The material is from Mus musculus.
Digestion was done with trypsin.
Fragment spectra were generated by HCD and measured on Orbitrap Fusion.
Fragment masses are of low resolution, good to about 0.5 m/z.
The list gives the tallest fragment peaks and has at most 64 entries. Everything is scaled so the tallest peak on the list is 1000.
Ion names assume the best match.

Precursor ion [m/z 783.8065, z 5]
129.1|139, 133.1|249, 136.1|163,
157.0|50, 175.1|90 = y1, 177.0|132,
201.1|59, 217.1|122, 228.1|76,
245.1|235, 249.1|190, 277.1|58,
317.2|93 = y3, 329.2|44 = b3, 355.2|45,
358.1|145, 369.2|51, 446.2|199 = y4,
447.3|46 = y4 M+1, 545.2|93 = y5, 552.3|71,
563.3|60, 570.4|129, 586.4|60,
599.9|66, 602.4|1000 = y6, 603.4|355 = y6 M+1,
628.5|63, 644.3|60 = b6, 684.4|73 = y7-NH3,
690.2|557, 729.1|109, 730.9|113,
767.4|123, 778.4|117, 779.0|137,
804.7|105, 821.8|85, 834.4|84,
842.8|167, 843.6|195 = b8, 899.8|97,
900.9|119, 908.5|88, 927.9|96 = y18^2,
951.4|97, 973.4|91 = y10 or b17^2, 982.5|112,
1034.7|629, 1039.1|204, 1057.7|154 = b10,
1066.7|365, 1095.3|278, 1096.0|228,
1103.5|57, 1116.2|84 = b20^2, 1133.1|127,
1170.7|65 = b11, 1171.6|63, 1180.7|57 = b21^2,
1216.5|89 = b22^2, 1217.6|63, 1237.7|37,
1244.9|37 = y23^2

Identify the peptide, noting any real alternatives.
LNTAEDAKDVIKEIEEFDGLEALRLEGNTVGVEAAR [secure, 99%]

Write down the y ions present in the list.
y1, y3, y4, y5, y6, y18 and y23.

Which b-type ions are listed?
b3, b6, b8, b10, b11, b20, b21 and b22.

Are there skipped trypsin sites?
3 missed, following K8, K12 and R24.

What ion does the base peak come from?
The ion at m/z 602.4 is y6, corresponding to the last 6 residues (GVEAAR), charge 1+.